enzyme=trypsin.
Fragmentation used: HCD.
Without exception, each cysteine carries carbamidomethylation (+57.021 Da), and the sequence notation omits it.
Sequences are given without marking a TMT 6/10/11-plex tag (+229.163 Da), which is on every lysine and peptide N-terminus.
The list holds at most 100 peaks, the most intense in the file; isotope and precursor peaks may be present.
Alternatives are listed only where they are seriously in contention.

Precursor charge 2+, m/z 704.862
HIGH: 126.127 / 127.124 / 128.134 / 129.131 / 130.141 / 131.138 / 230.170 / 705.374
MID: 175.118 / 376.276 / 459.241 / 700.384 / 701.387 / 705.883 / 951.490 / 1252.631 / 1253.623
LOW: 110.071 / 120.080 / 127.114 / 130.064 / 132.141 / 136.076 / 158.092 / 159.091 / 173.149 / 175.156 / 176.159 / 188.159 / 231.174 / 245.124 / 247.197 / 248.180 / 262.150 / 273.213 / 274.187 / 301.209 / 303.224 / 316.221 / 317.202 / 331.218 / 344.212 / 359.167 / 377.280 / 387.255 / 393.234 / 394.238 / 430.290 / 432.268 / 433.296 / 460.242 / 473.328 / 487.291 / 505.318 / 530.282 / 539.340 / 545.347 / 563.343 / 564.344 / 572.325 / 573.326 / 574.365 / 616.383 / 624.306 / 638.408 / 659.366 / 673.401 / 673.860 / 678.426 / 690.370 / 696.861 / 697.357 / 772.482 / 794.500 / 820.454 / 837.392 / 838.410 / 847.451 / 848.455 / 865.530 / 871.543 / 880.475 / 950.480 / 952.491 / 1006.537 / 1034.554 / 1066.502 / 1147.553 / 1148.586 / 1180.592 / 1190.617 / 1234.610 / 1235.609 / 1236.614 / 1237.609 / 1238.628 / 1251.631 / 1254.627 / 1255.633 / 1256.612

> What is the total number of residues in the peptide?
Residue count: 9.

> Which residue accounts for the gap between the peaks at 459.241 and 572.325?
For a gap of 113.084, the match is leucine or isoleucine (L/I), with residue mass 113.084.

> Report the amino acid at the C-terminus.
Arginine, i.e. R.

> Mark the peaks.
175.118	y(1) +R
262.150	y(2) +S
837.392	y(6)
950.480	y(7) +I
344.212	b(1) +N
459.241	b(2) +D
572.325	b(3) +I
700.384	b(4) +Q
847.451	b(5) +F
1234.610	b(8) +WNS
158.092	y(1)-NH3
245.124	y(2)-NH3
359.167	y(3)-NH3
316.221	a(1)
120.080	imm. F
159.091	imm. W
230.170	tag ion
126.127	tag reporter
127.124	tag reporter
128.134	tag reporter
129.131	tag reporter
130.141	tag reporter
131.138	tag reporter
132.141	tag reporter iso1
231.174	tag ion iso1
460.242	b(2) iso1
573.326	b(3) iso1
701.387	b(4) iso1

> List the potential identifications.
NDIQFWNSR (99%)

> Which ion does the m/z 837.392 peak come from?
m/z 837.392 is due to y(6), that is, the last 6 residues (QFWNSR), charge 1+.

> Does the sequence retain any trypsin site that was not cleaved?
No site was missed.